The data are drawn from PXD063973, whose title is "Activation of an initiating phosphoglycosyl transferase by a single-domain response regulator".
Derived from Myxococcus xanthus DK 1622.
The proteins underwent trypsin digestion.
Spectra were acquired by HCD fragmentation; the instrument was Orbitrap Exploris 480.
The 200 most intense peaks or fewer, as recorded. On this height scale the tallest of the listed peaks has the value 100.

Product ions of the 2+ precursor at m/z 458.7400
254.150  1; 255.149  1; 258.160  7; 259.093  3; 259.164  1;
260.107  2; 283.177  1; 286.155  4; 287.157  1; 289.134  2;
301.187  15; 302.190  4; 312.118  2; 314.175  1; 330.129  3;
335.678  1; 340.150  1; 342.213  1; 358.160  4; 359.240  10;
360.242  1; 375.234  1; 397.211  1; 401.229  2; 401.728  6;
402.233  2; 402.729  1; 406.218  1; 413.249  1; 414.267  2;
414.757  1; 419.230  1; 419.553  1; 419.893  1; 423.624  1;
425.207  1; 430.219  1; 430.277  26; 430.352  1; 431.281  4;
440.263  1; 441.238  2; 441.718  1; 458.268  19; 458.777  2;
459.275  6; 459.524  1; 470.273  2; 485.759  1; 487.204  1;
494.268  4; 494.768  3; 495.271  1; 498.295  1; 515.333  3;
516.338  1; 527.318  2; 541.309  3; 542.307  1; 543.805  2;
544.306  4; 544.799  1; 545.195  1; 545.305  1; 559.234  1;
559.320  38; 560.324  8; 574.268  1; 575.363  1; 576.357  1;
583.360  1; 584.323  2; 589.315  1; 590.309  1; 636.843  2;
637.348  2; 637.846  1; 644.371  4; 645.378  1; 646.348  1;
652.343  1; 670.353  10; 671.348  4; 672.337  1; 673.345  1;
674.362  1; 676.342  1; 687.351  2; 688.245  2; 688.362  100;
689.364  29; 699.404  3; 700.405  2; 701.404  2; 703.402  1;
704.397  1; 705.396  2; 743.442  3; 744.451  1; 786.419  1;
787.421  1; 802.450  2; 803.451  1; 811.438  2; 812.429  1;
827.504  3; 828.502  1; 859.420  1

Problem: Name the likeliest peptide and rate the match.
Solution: {"DIEEALAR": 0.99}

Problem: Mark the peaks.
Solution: 259.093 -> EE internal; 312.118 -> EEA-H2O internal; 330.129 -> EEA internal; 335.678 -> y6-H2O^2; 340.150 -> b3-H2O; 342.213 -> y3-NH3; 358.160 -> b3; 359.240 -> y3; 360.242 -> y3+i; 401.229 -> y7^2; 413.249 -> y4-NH3; 430.277 -> y4; 431.281 -> y4+i; 487.204 -> b4; 541.309 -> y5-H2O; 542.307 -> y5-H2O+i; 559.320 -> y5; 560.324 -> y5+i; 670.353 -> y6-H2O; 688.362 -> y6; 689.364 -> y6+i

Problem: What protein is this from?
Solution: Acetyltransferase component of pyruvate dehydrogenase complex (pdhC, Q1D8Y6), residues 274 to 281.

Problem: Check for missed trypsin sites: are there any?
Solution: Zero missed sites.